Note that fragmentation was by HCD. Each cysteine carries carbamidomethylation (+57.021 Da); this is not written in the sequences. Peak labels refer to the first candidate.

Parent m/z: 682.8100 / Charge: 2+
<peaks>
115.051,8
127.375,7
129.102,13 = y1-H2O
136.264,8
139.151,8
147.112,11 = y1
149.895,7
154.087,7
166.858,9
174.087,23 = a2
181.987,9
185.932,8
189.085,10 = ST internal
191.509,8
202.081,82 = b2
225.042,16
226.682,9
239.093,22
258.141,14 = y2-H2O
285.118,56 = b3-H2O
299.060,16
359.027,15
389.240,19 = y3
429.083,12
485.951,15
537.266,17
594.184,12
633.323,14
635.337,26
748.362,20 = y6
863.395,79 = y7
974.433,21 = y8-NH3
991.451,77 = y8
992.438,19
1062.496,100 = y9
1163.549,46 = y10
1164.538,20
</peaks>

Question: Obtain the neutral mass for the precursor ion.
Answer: 1363.605 Da, from (m/z − 1.00728) × 2.

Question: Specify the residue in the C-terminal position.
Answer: Lysine (K).

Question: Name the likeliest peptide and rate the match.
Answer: NSTAQDTEELEK
Probability correct: 0.99

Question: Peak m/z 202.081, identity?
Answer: Ion b2 is the peak at m/z 202.081: the first 2 residues (NS), charge 1+.